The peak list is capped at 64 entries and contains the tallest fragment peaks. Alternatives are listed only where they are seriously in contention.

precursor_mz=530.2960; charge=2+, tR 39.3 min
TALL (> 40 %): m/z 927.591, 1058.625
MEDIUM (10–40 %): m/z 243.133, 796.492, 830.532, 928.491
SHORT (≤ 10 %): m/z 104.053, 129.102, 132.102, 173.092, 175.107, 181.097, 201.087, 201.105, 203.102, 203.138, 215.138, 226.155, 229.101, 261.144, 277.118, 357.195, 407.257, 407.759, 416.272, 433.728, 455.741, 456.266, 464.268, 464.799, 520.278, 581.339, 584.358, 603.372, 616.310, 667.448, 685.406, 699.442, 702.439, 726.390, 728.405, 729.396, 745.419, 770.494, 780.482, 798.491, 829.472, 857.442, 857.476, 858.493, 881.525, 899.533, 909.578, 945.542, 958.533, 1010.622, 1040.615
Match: TTKLHFEAL (confidence 0.90)
Mods: none
Elemental formula: C49H78N12O14
Monoisotopic mass: 1058.5760 Da
Precursor mass error: +1.3 ppm
Bonds covered: 8 of 8
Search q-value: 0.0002
Source protein: Deoxyguanosine kinase, mitochondrial (DGUOK, Q16854)
Residues: 234-242
Protein's organism: Homo sapiens
Observed mass: 1058.577 Da
Stretches of unproven order: none
Peak assignments: y1 132.102, a2 175.107, b2 203.102, y2 203.138, b8-18(2+) 455.741, b5 581.339, y5 616.310, b6 728.405, y6 729.396, b7 857.442, y7 857.476, b8 928.491, y8 958.533
Likely also present: MPKVKTIEL (2+), giving b2 229.101, y2 261.144, b3 357.195, b4 456.266, b5 584.358, y5 603.372, b6 685.406, y6 702.439, b7 798.491, y7 830.532, y8 927.591

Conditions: Derived from Homo sapiens. Which protease was used? None; the peptides were measured undigested. Instrument used: Orbitrap Fusion Lumos.